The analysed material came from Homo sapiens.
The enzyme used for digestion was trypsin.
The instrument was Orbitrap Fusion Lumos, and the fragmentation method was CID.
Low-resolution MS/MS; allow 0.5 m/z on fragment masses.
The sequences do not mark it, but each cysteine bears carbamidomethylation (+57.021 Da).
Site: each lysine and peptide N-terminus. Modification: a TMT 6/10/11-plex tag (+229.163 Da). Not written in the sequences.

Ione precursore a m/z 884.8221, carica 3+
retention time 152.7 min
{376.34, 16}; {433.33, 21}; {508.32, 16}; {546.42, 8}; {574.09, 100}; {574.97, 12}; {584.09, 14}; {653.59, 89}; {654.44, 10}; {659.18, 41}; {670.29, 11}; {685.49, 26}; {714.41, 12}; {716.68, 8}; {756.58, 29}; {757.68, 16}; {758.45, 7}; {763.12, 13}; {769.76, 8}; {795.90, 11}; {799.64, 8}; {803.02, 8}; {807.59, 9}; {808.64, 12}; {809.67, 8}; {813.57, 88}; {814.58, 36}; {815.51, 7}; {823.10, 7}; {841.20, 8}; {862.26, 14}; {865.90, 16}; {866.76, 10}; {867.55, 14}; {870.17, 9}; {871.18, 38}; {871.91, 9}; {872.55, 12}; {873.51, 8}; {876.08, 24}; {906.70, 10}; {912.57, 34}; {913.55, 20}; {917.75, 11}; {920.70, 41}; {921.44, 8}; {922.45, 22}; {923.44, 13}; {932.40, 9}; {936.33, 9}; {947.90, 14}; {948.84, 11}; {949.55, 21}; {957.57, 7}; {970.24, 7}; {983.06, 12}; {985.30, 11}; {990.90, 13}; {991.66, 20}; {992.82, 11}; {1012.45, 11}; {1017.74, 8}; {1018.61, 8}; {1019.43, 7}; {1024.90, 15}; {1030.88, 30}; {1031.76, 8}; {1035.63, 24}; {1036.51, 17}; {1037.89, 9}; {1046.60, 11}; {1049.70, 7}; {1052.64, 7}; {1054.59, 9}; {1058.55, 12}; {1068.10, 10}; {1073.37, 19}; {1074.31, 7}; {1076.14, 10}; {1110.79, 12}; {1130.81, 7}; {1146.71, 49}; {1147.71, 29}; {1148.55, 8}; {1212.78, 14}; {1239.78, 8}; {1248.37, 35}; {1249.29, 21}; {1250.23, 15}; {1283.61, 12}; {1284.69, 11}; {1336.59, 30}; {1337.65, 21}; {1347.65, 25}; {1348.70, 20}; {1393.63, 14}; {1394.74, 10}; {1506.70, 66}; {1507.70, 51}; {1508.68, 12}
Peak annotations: [(376.34, "y(1)"), (433.33, "y(2)"), (546.42, "y(3)"), (756.58, "y(5)"), (813.57, "y(6)"), (912.57, "y(7)"), (1049.70, "y(8)"), (1146.71, "y(9)"), (574.09, "y(9)^2+"), (659.18, "y(11)^2+"), (716.68, "y(12)^2+"), (1073.37, "y(17)^2+"), (1130.81, "y(18)^2+"), (508.32, "b(2)"), (922.45, "b(5)"), (1035.63, "b(6)"), (1336.59, "b(8)"), (1393.63, "b(9)"), (1506.70, "b(10)"), (871.18, "b(12)^2+"), (920.70, "b(13)^2+"), (1110.79, "b(17)^2+"), (757.68, "y(5) iso1"), (814.58, "y(6) iso1"), (913.55, "y(7) iso1"), (1036.51, "b(6) iso1"), (1147.71, "y(9) iso1"), (1337.65, "b(8) iso1"), (1394.74, "b(9) iso1"), (1507.70, "b(10) iso1")]
Rank 1: YDWLDIWDGIPHVGPLIGK
Posterior probability: 0.99
Formula: C122[13C]8H192N26[15N]2O31
Theoretical neutral mass: 2651.4517 Da
Mass error: -2.7 ppm
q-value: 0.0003
From protein: Neuropilin-2 (NRP2, O60462)
Taxon: Homo sapiens
Neutral mass: 2651.444 Da
Residues the ladder does not order: W3-D5, P15-L16